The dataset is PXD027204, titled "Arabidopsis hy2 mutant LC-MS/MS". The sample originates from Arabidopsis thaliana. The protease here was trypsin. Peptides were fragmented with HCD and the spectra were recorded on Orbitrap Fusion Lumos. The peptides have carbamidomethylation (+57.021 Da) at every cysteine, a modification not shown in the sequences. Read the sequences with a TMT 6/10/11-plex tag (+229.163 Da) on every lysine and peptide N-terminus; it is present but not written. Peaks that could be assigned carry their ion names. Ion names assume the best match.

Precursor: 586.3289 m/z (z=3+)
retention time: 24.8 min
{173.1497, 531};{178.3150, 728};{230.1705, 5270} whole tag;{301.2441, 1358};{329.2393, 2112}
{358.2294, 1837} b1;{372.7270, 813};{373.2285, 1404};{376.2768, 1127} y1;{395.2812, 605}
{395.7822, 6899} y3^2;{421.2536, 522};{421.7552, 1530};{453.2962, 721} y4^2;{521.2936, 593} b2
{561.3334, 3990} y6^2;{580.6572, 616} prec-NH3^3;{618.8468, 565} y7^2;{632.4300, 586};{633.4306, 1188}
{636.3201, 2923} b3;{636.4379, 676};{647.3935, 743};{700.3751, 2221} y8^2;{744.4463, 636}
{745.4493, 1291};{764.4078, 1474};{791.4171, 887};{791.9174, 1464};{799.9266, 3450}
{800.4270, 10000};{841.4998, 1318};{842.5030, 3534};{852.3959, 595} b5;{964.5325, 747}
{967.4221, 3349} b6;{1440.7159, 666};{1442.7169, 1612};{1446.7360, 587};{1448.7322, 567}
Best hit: QYDSEDGKK [0.99]
Modified residues: only the fixed ones | Chemical formula: C68[13C]12H128N15[15N]3O25 | Calculated mass: 1755.9612 Da | Mass error: +2.1 ppm | Explained intensity: 43% | Bonds covered: 6 of 8 | Neutral mass: 1755.965 Da